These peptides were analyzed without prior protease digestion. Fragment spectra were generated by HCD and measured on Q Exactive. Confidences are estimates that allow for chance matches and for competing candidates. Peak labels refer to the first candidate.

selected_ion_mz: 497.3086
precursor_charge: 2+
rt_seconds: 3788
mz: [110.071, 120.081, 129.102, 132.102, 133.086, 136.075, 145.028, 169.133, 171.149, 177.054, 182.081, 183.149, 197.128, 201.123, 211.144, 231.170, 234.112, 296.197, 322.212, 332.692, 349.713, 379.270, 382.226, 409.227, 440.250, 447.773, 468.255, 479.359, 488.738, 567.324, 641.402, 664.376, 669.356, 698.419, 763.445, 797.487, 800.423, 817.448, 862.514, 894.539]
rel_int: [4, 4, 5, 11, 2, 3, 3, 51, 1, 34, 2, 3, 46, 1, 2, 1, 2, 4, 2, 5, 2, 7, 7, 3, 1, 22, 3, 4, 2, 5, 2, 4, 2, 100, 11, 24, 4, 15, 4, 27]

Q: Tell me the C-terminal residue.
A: That is leucine or isoleucine (L/I).

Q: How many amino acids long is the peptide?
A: 9 residues.

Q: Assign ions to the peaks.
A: 132.102 (y1 +L), 231.170 (y2 +V), 698.419 (y6), 349.713 (y6²⁺), 797.487 (y7 +V), 894.539 (y8 +P), 447.773 (y8²⁺), 197.128 (b2 +VP), 296.197 (b3 +V), 763.445 (b7), 382.226 (b7²⁺), 862.514 (b8 +V), 169.133 (a2), 468.255 (internal-PRVD), 567.324 (internal-PRVDV), 664.376 (internal-PVPRVD)

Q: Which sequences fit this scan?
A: VPVPRVDVL (prob. 0.95); or VPVPRDVVL (prob. 0.05)
Two adjacent residues could be the other way round.

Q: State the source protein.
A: Phosphoribosylformylglycinamidine synthase (PFAS, O15067), residues 934 to 942.

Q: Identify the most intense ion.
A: The signal at m/z 698.419 corresponds to y6, namely the last 6 residues (PRVDVL), charge 1+.

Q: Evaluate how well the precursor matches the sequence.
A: Theoretical m/z = 497.3082, thus error = +0.8 ppm.

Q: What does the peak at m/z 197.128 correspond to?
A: The peak at m/z 197.128 is b2: the first 2 residues (VP), charge 1+.